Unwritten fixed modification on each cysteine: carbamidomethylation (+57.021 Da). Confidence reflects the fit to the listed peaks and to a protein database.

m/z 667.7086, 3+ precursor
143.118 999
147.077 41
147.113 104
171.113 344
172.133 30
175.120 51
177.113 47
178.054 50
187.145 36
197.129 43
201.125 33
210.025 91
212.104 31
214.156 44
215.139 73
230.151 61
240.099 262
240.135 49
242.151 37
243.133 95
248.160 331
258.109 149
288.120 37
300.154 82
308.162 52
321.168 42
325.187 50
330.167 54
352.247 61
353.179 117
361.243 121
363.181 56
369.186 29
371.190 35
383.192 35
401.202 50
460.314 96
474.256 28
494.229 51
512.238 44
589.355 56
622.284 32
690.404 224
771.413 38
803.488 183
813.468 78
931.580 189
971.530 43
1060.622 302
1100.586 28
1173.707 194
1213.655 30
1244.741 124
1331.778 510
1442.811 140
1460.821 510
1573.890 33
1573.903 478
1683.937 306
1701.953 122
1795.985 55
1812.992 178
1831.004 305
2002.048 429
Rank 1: GIEQLESAIEKITEVITK
Certainty: high, 99%
Calculated mass: 2000.1041 Da | Explained intensity: 81% | Cleavages seen: 16 of 17 | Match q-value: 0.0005 | Species: Saccharomyces cerevisiae | Observed mass: 2000.104 Da | Residues the ladder does not order: G1-I2
Matched peaks:
143.118 a2
1331.778 y12
1460.821 y13
1573.903 y14
171.113 b2
248.160 y2
1683.937 y15-H2O
1831.004 y16
1060.622 y9
240.099 internal-EQ-H2O
690.404 y6
1173.707 y10
931.580 y8
803.488 y7
1812.992 y16-H2O
258.109 internal-EQ
1442.811 y13-H2O
1244.741 y11
1701.953 y15
361.243 y3
353.179 internal-IEQ-H2O
147.113 y1
460.314 y4
243.133 internal-IE
300.154 b3
215.139 internal-IT
230.151 y2-H2O
589.355 y5
330.167 internal-LES
401.202 internal-LESA
214.156 internal-QL-CO
197.129 internal-IT-H2O
771.413 b14++
288.120 internal-ESA
242.151 internal-QL
187.145 internal-IT-CO
371.190 internal-IEQ

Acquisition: The study covers Chlamydomonas reinhardtii and Saccharomyces cerevisiae. Conditions of this sample: material: cell lysate; medium: full medium with 2% glucose; extract: GFP-Trap co-immunoprecipitation, on-bead tryptic digest. Digestion was done with trypsin. Data acquired on Q Exactive HF. Peaks come from MaxQuant's processed lists, in which most multiply charged fragments are given as 1+.